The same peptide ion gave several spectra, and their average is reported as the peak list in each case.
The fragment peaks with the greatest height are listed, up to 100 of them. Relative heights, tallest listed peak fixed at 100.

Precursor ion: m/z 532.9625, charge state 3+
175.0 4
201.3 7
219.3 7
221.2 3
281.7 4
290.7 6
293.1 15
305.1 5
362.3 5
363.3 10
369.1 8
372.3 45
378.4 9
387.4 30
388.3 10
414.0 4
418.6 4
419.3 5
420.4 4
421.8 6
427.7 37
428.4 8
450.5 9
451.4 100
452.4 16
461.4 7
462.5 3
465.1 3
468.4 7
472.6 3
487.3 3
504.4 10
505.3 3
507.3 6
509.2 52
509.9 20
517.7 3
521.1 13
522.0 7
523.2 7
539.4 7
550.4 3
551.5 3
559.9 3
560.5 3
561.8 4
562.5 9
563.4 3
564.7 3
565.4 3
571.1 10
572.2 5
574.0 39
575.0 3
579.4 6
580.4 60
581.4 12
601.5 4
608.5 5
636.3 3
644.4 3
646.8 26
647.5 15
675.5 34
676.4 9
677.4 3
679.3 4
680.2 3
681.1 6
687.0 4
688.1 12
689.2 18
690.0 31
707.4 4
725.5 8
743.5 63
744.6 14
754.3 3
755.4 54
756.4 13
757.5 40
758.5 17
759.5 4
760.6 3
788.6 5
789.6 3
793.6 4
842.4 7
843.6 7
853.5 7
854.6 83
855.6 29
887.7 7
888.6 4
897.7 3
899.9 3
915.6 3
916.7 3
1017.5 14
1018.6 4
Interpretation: [+304.2054]-YASEVYEK[+304.2054]
Confidence in the match: 0.99
Next best: none found
Formula: C59[13C]14H113N15[15N]2O22
Bond coverage: 6 of 7
Organism: Arabidopsis thaliana
Peak assignments: 451.4 is y_1; 580.4 is y_2; 743.5 is y_3; 372.3 is y_3++; 421.8 is y_4++; 468.4 is b_1; 539.4 is b_2; 755.4 is b_4; 378.4 is b_4++; 854.6 is b_5; 427.7 is b_5++; 1017.5 is b_6; 509.2 is b_6++; 574.0 is b_7++; 562.5 is y_2-H2O; 725.5 is y_3-H2O; 521.1 is y_6-H2O++; 452.4 is y_1 13C; 581.4 is y_2 13C; 744.6 is y_3 13C; 756.4 is b_4 13C; 855.6 is b_5 13C; 1018.6 is b_6 13C

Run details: The sample originates from Arabidopsis thaliana. Dissociation method: CID. Fragment masses are of low resolution, good to about 0.5 m/z.